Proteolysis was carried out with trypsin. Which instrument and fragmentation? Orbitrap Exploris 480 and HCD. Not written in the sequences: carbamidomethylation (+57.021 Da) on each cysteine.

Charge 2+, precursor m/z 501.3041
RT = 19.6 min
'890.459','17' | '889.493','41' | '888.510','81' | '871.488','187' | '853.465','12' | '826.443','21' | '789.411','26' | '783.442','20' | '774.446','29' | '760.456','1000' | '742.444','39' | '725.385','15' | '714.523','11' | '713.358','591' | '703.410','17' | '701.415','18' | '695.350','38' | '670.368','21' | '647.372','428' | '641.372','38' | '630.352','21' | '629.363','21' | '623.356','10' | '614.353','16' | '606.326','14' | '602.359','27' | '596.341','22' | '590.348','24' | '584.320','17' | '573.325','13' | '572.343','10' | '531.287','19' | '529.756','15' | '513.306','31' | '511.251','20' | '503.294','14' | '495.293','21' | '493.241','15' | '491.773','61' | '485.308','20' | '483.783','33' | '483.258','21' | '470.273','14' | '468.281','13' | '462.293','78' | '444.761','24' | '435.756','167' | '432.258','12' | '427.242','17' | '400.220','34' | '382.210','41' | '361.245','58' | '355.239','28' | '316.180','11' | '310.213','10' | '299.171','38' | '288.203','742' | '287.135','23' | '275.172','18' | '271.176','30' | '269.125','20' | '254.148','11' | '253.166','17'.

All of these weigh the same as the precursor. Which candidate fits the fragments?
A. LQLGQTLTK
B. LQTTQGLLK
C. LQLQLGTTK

It is A, LQLGQTLTK.

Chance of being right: 99%
Annotation:
- int. GQT-H2O, 269.125
- int. GQT, 287.135
- int. QLG, 299.171
- y3, 361.245
- int. LGQT, 400.220
- y8-H2O++, 435.756
- y8++, 444.761
- y4, 462.293
- y5-H2O, 572.343
- y5-NH3, 573.325
- y5, 590.348
- b6-H2O, 623.356
- y6-H2O, 629.363
- y6-NH3, 630.352
- y6, 647.372
- y7-H2O, 742.444
- y7, 760.456
- y8-NH3, 871.488
- y8, 888.510